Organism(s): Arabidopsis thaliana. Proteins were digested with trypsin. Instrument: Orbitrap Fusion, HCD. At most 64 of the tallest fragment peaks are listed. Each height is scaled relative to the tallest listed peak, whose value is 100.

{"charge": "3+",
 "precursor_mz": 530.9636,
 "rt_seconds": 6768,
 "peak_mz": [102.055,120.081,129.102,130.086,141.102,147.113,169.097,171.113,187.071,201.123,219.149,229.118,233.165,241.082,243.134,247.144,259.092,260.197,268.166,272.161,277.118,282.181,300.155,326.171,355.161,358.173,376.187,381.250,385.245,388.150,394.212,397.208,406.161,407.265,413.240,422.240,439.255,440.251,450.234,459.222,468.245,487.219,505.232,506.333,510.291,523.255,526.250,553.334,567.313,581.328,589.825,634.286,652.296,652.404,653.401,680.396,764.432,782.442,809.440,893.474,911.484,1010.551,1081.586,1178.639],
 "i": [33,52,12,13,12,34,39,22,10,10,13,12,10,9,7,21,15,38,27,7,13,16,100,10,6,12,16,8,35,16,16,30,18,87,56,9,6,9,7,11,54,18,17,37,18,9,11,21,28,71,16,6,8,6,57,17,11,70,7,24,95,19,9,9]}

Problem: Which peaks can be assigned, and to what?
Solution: imm E 102.055, imm F 120.081, y1-H2O+ 129.102, y1-NH3+ 130.086, internal-PA-CO 141.102, y1+ 147.113, internal-PA 169.097, b2+ 171.113, internal-GE 187.071, internal-VE-CO 201.123, internal-FV-CO 219.149, internal-VE 229.118, internal-EE-H2O 241.082, internal-EI 243.134, internal-FV 247.144, internal-EE 259.092, y2+ 260.197, internal-PAV 268.166, a3+ 272.161, internal-EF 277.118, internal-IPA 282.181, b3+ 300.155, internal-EFV-H2O 358.173, internal-EFV 376.187, internal-IPAV 381.250, a4+ 385.245, internal-EEF-H2O 388.150, internal-FVF 394.212, internal-GEIP 397.208, internal-EEF 406.161, y3+ 407.265, b4+ 413.240, internal-VEEF 505.232, y4+ 506.333, b5+ 510.291, internal-EFVF 523.255, internal-PAVEE 526.250, a6+ 553.334, b6+ 581.328, y10++ 589.825, a7+ 652.404, y5+ 653.401, b7+ 680.396, y6-H2O+ 764.432, y6+ 782.442, b8+ 809.440, y7-H2O+ 893.474, y7+ 911.484, y8+ 1010.551, y9+ 1081.586, y10+ 1178.639

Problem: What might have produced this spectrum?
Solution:
- IGEIPAVEEFVFLK	confident, 99%

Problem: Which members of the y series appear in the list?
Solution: y1, y2, y3, y4, y5, y6, y7, y8, y9 and y10.

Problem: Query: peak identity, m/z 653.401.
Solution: What appears at m/z 653.401 is y5+, namely the last 5 residues (FVFLK), charge 1+.